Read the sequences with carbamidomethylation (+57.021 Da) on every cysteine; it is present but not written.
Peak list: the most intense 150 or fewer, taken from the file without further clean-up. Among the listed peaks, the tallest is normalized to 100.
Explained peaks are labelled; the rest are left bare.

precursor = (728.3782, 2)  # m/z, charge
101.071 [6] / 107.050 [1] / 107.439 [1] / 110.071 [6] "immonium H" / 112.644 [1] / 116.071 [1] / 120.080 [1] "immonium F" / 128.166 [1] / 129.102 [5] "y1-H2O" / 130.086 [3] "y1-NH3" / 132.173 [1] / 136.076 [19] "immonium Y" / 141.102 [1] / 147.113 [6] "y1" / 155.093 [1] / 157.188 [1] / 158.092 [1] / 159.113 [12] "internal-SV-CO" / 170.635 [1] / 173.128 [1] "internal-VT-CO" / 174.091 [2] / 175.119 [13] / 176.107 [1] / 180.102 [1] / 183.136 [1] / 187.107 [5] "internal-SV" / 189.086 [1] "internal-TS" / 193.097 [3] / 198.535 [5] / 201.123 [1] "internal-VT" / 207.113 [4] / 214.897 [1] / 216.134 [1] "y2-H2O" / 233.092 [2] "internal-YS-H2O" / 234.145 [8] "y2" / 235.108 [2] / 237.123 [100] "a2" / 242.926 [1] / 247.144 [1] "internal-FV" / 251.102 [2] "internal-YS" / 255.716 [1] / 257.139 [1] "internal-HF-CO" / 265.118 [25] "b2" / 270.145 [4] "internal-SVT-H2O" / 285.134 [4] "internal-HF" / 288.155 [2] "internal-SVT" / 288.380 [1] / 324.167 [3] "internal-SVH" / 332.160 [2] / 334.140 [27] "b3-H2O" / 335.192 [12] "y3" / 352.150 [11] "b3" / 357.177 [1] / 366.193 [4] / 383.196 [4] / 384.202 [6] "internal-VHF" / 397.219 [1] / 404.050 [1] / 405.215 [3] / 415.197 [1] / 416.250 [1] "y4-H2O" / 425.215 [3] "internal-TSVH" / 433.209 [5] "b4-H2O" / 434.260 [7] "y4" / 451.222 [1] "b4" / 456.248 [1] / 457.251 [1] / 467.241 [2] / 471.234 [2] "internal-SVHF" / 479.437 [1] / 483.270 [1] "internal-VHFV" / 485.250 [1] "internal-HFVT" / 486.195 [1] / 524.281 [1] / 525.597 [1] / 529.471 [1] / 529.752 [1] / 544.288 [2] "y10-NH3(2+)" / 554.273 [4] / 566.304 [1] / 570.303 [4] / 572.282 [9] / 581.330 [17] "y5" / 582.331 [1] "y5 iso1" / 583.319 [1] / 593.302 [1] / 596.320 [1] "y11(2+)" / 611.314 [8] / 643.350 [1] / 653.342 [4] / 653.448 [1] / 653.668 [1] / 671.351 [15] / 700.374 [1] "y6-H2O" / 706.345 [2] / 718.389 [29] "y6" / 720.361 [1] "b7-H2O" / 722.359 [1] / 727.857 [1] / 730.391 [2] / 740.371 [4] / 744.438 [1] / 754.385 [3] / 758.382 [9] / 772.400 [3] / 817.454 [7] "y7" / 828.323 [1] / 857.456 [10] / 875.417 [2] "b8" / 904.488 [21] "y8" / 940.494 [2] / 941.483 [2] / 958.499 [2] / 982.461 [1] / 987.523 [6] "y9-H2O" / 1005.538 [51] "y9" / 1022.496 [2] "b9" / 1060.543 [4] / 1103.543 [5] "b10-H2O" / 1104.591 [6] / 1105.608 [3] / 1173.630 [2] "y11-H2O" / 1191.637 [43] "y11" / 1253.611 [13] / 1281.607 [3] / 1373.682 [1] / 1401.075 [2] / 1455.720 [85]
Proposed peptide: TYSVTSVHFVTSK, probability 0.99
Modifications: none
Precursor neutral mass: 1454.742 Da

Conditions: The sample analysed here came from Schistosoma mansoni. Recorded for this sample: material: esophageal fragment; time: adult, 45 days after mouse infection. Digestion of the proteins employed trypsin.